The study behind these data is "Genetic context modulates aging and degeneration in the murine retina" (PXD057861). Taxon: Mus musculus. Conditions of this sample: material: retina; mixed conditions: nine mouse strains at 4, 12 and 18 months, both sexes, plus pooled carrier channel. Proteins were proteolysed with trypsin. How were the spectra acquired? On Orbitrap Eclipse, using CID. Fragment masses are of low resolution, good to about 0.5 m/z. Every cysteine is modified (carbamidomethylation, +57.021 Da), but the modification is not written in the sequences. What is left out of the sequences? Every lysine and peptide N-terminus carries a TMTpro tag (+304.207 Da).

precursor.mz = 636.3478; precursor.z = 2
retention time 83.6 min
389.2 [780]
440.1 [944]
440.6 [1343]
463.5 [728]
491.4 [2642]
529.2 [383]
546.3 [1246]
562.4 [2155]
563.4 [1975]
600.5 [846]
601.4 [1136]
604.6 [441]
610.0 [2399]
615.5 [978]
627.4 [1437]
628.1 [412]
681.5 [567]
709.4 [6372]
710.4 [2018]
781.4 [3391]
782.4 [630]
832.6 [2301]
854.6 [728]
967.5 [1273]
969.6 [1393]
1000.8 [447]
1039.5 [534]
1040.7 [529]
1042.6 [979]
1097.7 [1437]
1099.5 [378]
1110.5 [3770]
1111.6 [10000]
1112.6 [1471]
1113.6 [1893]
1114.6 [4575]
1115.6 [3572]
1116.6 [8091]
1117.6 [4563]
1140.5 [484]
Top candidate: WAFPYQR
Confidence: 0.98
PTMs: only the fixed ones
Formula: C56[13C]7H87N13[15N]2O13
Mass error: +2.1 ppm
Share of listed intensity explained: 30%
Bond coverage: 5 of 6
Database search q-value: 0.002
Protein's organism: Mus musculus
Order taken from the database: P4-Y5
Explained peaks: 463.5 (a1); 491.4 (b1); 546.3 (y4-NH3); 562.4 (b2); 627.4 (precursor-H2O 2+); 681.5 (a3); 709.4 (b3); 710.4 (y5); 781.4 (y6); 782.4 (y6 isotope); 969.6 (b5); 1097.7 (b6)